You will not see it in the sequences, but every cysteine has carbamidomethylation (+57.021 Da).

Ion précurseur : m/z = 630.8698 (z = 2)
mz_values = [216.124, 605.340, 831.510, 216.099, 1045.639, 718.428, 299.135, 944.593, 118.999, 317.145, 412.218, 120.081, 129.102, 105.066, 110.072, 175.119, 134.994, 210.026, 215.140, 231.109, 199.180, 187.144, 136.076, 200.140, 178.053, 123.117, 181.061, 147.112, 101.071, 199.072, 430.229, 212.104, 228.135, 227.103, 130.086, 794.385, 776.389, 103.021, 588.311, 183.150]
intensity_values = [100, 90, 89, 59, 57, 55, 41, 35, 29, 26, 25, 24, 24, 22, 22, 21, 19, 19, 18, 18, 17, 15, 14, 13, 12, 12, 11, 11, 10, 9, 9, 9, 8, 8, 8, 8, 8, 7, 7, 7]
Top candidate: SQTIILPIYGR
ID confidence: almost certain, 99%
Mods: none
Molecular formula: C58H97N15O16
Calculated mass: 1259.7238 Da
Bonds covered: 6 of 10
From protein: FACT complex subunit SPT16 (SPT16, P32558)
Location: 559-569
Measured neutral mass: 1259.725 Da
Peaks accounted for:
101.071	imm(Q)
136.076	imm(Y)
175.119	y1
187.144	internal TI-28
199.072	b2-17
215.140	internal TI
216.099	b2
299.135	b3-18
317.145	b3
412.218	b4-18
430.229	b4
588.311	y5-17
605.340	y5
718.428	y6
831.510	y7
944.593	y8
1045.639	y9

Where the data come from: The study covers Chlamydomonas reinhardtii and Saccharomyces cerevisiae. Recorded for this sample: material: cell lysate; medium: full medium with 2% glucose; extract: GFP-Trap co-immunoprecipitation, on-bead tryptic digest. Proteolytic enzyme: trypsin. MS used: Q Exactive HF. Multiply charged fragments may be listed at their singly charged m/z, since the data were charge-deconvoluted.